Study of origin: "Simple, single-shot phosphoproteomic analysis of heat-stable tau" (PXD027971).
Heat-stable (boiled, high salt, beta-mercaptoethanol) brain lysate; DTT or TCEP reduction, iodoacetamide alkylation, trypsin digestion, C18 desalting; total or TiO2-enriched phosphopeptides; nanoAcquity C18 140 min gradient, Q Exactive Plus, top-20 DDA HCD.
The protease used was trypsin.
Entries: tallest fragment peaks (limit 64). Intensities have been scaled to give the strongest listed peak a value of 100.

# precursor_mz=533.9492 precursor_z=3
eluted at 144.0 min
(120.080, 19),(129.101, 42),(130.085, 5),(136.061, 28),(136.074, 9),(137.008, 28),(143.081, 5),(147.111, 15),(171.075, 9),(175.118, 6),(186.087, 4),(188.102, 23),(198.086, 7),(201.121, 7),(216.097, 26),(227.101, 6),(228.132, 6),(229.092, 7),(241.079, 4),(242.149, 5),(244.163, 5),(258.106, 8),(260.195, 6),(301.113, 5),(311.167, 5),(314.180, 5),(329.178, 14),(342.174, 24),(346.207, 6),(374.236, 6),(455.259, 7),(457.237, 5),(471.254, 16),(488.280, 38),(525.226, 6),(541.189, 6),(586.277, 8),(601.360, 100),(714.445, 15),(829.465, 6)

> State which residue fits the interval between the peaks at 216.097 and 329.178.
A residue mass of 113.084, that of leucine or isoleucine (L/I), matches the observed gap of 113.081.

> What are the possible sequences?
NTLQEANDILNNLK, probability 99%

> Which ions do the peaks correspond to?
[(147.111, "y1"), (260.195, "y2"), (374.236, "y3"), (488.280, "y4"), (601.360, "y5"), (714.445, "y6"), (829.465, "y7"), (216.097, "b2"), (329.178, "b3"), (457.237, "b4"), (586.277, "b5"), (129.101, "y1-H2O"), (130.085, "y1-NH3"), (471.254, "y4-NH3"), (198.086, "b2-H2O"), (311.167, "b3-H2O"), (188.102, "a2"), (186.087, "internal AN"), (228.132, "internal LN"), (229.092, "internal NN"), (242.149, "internal LQ"), (258.106, "internal QE"), (301.113, "internal AND"), (342.174, "internal LNN"), (455.259, "internal ILNN")]

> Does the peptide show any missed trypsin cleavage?
No missed cleavages.

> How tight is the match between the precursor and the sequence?
We calculate m/z 533.9494, so the error is -0.4 ppm.

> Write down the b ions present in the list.
b2, b3, b4 and b5.